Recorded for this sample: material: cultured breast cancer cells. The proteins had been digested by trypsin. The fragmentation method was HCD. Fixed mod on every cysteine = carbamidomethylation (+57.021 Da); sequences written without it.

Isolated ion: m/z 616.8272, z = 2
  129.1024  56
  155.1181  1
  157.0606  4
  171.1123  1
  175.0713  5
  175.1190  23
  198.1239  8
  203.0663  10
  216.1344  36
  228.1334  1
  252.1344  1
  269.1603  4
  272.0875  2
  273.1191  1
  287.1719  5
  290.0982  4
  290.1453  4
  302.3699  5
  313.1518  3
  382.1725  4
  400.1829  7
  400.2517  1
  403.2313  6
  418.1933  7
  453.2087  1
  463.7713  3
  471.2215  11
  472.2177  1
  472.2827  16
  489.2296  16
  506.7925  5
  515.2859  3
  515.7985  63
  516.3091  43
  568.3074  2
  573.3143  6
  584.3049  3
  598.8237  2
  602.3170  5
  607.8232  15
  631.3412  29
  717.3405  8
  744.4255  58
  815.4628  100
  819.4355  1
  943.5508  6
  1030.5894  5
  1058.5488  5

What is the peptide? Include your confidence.
SDSKALDLLDR, 0.99

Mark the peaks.
175.0713  a2
175.1190  y1
198.1239  SK-H2O internal
203.0663  b2
216.1344  SK internal
269.1603  SKA-H2O internal
272.0875  b3-H2O
273.1191  y2-NH3
287.1719  SKA internal
290.0982  b3
290.1453  y2
400.1829  b4-H2O
403.2313  y3
418.1933  b4
463.7713  y8-NH3^2+
471.2215  b5-H2O
472.2827  y8^2+
489.2296  b5
506.7925  y9-H2O^2+
515.7985  y9^2+
516.3091  y4
573.3143  y10^2+
584.3049  b6-H2O
602.3170  b6
607.8232  parent-H2O^2+
631.3412  y5
717.3405  b7
744.4255  y6
815.4628  y7
943.5508  y8
1030.5894  y9

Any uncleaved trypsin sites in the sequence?
1, on the C-terminal side of K4.

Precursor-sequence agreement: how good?
With a calculated m/z of 616.8277, the error comes to -0.8 ppm.